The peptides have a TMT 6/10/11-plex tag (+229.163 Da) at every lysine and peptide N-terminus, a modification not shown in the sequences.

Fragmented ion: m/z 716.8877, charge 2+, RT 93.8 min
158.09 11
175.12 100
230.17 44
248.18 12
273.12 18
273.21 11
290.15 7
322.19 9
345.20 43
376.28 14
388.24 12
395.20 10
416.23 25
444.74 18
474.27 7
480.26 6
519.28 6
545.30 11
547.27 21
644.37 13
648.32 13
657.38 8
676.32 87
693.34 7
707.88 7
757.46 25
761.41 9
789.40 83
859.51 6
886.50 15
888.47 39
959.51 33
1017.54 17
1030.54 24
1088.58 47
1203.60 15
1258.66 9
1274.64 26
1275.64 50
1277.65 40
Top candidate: DAMEIVAAIDR
Estimated probability: 0.99
Could also be: n/a
PTMs: only the fixed ones | Molecular formula: C58[13C]4H106N15[15N]O20S | Calculated mass: 1431.7595 Da | Mass error: +1.0 ppm | Intensity explained: 76% | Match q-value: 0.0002 | Protein: E3 ubiquitin-protein ligase UBR1 (Ubr1, Q9VX91) | Protein's organism: Drosophila melanogaster | Measured neutral mass: 1431.761 Da
Labelled peaks: 175.12 [y1]; 676.32 [b4]; 789.40 [b5]; 1088.58 [y10]; 230.17 [tag ion]; 345.20 [b1]; 888.47 [b6]; 959.51 [b7]; 416.23 [b2]; 757.46 [y7]; 1030.54 [b8]; 547.27 [b3]; 273.12 [y2-NH3]; 1017.54 [y9]; 886.50 [y8]; 644.37 [y6]; 648.32 [a4]; 388.24 [a2]; 545.30 [y5]; 158.09 [y1-NH3]; 1258.66 [b10]; 761.41 [a5]; 290.15 [y2]; 474.27 [y4]; 707.88 [p-H2O 2+]; 519.28 [a3]

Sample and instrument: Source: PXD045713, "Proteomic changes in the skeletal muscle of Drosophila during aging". The sample material stems from Drosophila melanogaster. Sample conditions: run type: fraction series; strain: w1118; material: thorax (skeletal muscle), male; mixed conditions: age 1 week and 8 weeks; fraction: 12. Digestion: trypsin. Tandem mass spectra were obtained on Orbitrap Fusion by means of HCD fragmentation.